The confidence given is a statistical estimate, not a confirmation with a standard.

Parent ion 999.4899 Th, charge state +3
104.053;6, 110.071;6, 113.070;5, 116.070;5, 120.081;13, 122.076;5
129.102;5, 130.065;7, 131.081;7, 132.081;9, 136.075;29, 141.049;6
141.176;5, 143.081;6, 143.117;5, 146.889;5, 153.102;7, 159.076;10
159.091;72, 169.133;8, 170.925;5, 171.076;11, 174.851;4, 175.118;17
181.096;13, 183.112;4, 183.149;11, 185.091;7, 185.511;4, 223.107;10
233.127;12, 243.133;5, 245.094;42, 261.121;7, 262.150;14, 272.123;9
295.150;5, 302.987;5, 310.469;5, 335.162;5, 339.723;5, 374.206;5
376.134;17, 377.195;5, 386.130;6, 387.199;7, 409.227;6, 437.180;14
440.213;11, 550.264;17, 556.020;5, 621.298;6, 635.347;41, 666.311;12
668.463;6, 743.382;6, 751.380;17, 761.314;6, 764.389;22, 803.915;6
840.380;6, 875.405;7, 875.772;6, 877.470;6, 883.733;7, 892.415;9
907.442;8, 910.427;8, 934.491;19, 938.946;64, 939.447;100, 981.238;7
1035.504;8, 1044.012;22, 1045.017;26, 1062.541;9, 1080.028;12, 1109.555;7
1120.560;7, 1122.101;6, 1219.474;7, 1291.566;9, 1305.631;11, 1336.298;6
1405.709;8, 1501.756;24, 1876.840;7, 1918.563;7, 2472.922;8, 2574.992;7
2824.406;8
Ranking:
  SYWLSTTAPIPM[Oxidation]MPVNEQGIEPYISR: 50%
  SYWLSTTAPIPMM[Oxidation]PVNEQGIEPYISR: 45%
From protein: BMA-LET-2 (Bma-let-2, A0A4E9F237) | Location: 1608-1633 | Species: Brugia malayi | Observed mass: 2995.448 Da
Assignments for the first candidate: {"104.053": "imm(M)", "136.075": "imm(Y)", "159.091": "imm(W)", "175.118": "y1", "223.107": "a2", "233.127": "internal PY-28", "243.133": "internal IE", "245.094": "internal PM[Oxidation]", "261.121": "internal PY", "262.150": "y2", "374.206": "internal PYI", "376.134": "internal PM[Oxidation]M", "387.199": "internal WLS", "437.180": "b3", "440.213": "internal PVNE", "550.264": "b4", "635.347": "y5", "751.380": "y13^2+", "764.389": "y6", "877.470": "y7", "892.415": "b8-18", "910.427": "b8", "934.491": "y8", "938.946": "y16^2+", "939.447": "y16^2+ 13C", "1035.504": "y18-17^2+", "1044.012": "y18^2+", "1062.541": "y9", "1120.560": "b10", "1305.631": "y11", "1501.756": "y13"}

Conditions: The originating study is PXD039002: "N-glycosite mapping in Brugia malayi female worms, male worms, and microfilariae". Biological source: Brugia malayi. The sample: material: whole worms; time: adult male; treatment: PNGase F deglycosylation in 18O water; extract: total tryptic peptides (no enrichment). The protein sample was treated with trypsin for digestion. Acquisition instrument: Q Exactive.